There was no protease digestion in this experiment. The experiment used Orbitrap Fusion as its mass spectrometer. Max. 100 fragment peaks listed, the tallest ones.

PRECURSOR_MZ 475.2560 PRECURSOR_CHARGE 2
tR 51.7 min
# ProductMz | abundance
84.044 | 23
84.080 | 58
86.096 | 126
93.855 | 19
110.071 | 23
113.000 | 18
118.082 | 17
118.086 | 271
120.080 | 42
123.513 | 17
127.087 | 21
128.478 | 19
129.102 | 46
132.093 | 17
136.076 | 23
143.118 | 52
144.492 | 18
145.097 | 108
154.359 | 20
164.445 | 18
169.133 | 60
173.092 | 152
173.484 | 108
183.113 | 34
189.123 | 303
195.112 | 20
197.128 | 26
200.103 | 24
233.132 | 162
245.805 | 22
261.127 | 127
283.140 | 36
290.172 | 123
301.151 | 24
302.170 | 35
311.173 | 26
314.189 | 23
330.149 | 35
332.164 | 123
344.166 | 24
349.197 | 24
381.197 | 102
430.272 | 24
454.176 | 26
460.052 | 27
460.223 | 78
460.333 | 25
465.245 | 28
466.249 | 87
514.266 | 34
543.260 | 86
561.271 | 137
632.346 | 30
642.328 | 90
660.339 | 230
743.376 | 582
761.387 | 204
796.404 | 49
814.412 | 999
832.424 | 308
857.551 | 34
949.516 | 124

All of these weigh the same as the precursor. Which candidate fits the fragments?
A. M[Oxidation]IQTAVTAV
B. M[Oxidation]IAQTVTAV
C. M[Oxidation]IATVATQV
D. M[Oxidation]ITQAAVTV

B, sequence M[Oxidation]IAQTVTAV. The b and y ions that match come to 8 for A, 10 for B, 4 for C and 4 for D.

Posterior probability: 99%
Peak labels: 84.044 (imm. Q-17) | 86.096 (imm. L/I) | 118.086 (y1) | 145.097 (internal TA-28) | 173.092 (internal TA) | 189.123 (y2) | 197.128 (b2-64) | 200.103 (internal AQ) | 233.132 (a2) | 261.127 (b2) | 283.140 (internal AQT-18) | 290.172 (y3) | 301.151 (internal AQT) | 302.170 (internal TVT) | 332.164 (b3) | 460.223 (b4) | 466.249 (p-18^2) | 543.260 (b5-18) | 561.271 (b5) | 632.346 (a6) | 642.328 (b6-18) | 660.339 (b6) | 743.376 (b7-18) | 761.387 (b7) | 814.412 (b8-18) | 832.424 (b8)